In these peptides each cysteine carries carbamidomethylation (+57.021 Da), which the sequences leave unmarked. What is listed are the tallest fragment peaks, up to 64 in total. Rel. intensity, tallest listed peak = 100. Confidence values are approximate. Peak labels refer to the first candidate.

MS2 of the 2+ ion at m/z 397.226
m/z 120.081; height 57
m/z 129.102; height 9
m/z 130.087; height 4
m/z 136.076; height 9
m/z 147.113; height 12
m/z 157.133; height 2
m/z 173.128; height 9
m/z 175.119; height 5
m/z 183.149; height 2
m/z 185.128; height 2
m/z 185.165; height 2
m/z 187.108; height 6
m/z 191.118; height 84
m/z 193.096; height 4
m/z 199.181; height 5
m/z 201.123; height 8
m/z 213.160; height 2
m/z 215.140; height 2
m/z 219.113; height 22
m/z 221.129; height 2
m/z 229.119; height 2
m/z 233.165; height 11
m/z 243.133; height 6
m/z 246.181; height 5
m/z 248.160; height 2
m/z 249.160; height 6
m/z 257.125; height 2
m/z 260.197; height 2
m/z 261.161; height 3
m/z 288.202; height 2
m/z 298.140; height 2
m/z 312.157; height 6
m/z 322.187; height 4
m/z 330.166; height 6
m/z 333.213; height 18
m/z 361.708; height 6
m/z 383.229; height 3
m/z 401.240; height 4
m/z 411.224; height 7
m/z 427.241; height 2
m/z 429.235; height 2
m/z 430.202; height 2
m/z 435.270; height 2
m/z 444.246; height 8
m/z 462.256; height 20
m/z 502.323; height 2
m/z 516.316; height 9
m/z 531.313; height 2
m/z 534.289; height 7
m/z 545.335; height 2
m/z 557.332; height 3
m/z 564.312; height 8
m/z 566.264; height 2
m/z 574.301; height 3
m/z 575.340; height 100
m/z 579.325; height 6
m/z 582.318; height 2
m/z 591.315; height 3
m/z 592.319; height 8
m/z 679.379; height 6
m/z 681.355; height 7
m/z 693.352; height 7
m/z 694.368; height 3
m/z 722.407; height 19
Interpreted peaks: 120.08 F immonium | 129.10 y1-H2O | 130.09 y1-NH3 | 147.11 y1 | 187.11 int SV | 191.12 a2 | 215.14 int LE-CO | 219.11 b2 | 233.17 int FL-CO | 243.13 int LE | 246.18 y2 | 261.16 int FL | 312.16 int LES-H2O | 330.17 int LES | 333.21 y3 | 361.71 y6^2 | 429.24 int LESV | 444.25 y4-H2O | 462.26 y4 | 557.33 y5-H2O | 575.34 y5 | 722.41 y6
Call: AFLESVK (prob. 0.99)
Mods: none | Formula: C37H60N8O11 | Calculated monoisotopic mass: 792.4382 Da | Intensity explained: 70% | Neutral mass: 792.437 Da | Residues whose order the peaks leave open: none

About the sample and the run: The sample: run type: standard. Tandem mass spectra were obtained by HCD. The sample consists of synthetic peptides.